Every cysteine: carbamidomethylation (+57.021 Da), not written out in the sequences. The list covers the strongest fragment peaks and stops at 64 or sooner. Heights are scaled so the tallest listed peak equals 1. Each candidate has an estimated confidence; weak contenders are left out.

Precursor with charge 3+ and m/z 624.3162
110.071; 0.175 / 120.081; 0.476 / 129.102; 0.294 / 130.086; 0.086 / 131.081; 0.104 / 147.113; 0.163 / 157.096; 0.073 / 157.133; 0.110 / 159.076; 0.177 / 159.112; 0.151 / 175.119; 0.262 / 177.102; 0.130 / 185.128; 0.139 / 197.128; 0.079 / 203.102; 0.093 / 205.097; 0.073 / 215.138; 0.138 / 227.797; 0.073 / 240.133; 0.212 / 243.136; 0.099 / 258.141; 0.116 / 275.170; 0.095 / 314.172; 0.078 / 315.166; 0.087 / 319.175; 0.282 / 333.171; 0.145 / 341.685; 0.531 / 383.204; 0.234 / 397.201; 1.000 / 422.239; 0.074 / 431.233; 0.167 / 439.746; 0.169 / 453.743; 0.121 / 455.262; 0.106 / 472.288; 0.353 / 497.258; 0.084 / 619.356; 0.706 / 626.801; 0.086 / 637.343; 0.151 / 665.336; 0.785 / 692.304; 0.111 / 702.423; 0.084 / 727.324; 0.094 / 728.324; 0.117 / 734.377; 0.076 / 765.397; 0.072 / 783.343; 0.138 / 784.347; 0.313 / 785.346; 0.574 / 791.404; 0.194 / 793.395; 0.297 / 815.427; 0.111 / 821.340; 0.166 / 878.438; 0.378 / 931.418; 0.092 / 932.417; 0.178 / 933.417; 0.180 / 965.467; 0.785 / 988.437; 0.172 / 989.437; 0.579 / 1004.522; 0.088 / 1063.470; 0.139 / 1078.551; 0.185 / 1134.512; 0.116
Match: IEREHQISSGDFPSLR (99%)
Molecular formula: C80H127N25O27; Precursor mass error: -3.5 ppm; Intensity explained: 49%; Taxon: Mus musculus
Fragment ions:
- 397.201: b6++
- 665.336: b5+
- 965.467: y9+
- 619.356: y5+
- 120.081: F immonium
- 878.438: y8+
- 472.288: y4+
- 793.395: b6+
- 175.119: y1+
- 791.404: y7+
- 1078.551: y10+
- 110.071: H immonium
- 637.343: a5+
- 333.171: b5++
- 215.138: a2+
- 453.743: b7++
- 455.262: y4-NH3+
- 243.136: b2+
- 626.801: b11++
- 497.258: b8++
- 734.377: y6+
- 765.397: a6+

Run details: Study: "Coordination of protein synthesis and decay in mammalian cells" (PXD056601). Organism(s): Mus musculus. The study asks how changes in global protein synthesis rates alter protein degradation and dilution rates in mammalian cells. It combines live-cell imaging and modelling with label-free proteomics of mouse fibroblasts (NIH/3T3) and mouse embryonic stem cells (CGR8) treated with cycloheximide or DMSO vehicle. Digested with trypsin. The instrument was Orbitrap Exploris 480, and the fragmentation method was HCD.